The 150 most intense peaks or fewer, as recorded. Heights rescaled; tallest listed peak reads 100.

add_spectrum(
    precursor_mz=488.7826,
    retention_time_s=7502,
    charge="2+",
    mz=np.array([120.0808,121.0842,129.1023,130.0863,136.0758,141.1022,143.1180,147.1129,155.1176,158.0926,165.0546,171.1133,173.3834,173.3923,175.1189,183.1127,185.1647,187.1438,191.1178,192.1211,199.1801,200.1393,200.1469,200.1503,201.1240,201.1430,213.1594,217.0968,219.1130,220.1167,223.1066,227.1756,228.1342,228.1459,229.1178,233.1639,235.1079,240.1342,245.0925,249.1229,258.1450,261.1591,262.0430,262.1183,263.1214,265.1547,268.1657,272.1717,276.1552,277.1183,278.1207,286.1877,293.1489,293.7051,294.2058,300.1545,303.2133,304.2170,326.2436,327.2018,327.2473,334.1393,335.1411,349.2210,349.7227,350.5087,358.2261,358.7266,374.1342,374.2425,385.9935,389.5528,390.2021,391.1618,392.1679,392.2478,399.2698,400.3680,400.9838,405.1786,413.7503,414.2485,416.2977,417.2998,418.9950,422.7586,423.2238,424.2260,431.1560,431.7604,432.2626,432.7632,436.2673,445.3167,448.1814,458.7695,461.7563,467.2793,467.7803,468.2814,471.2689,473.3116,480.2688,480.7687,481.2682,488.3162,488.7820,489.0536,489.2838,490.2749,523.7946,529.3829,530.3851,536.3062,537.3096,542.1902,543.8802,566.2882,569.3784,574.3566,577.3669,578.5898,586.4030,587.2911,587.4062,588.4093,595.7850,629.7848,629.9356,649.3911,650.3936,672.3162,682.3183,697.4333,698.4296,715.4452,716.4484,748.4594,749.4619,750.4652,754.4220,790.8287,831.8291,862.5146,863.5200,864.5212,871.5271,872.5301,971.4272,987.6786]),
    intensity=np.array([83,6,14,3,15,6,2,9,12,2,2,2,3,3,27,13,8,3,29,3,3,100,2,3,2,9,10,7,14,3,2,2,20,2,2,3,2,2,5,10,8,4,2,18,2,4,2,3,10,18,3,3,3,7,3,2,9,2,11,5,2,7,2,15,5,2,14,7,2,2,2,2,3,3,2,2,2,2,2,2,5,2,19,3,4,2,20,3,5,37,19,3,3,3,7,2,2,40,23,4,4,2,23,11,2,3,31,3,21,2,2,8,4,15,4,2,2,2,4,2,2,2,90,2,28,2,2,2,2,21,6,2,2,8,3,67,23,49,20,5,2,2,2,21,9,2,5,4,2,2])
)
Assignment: [+43.0058]-AFEGLLKR
How sure: medium
Assignments: 120.0808: imm(F); 121.0842: imm(F) iso1; 143.1180: int GL-CO; 158.0926: y1-NH3; 171.1133: int GL; 175.1189: y1; 199.1801: int LL-CO; 227.1756: int LL; 249.1229: int FE-CO; 262.1183: b2; 263.1214: b2 iso1; 277.1183: int FE; 278.1207: int FE iso1; 286.1877: y2-NH3; 293.7051: y5 2+; 294.2058: y5 2+ iso1; 300.1545: int EGL; 303.2133: y2; 304.2170: y2 iso1; 334.1393: int FEG; 335.1411: int FEG iso1; 349.2210: y6-H2O 2+; 349.7227: y6-H2O 2+ iso1; 358.2261: y6 2+; 358.7266: y6 2+ iso1; 391.1618: b3; 392.1679: b3 iso1; 399.2698: y3-NH3; 416.2977: y3; 417.2998: y3 iso1; 422.7586: y7-H2O 2+; 431.7604: y7 2+; 432.2626: y7 2+ iso1; 432.7632: y7 2+ iso2; 448.1814: b4; 480.2688: precursor-NH3 2+; 480.7687: precursor-NH3 2+ iso1; 481.2682: precursor-NH3 2+ iso2; 488.7820: precursor 2+; 489.2838: precursor 2+ iso1; 529.3829: y4; 530.3851: y4 iso1; 569.3784: y5-NH3; 586.4030: y5; 587.4062: y5 iso1; 588.4093: y5 iso2; 697.4333: y6-H2O; 715.4452: y6; 716.4484: y6 iso1; 862.5146: y7; 863.5200: y7 iso1; 864.5212: y7 iso2

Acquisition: Experimental condition: organism: human gut microbiota; material: fecal microbes (stool). The digesting enzyme was trypsin. Precursors were fragmented using HCD; instrument: Orbitrap Fusion.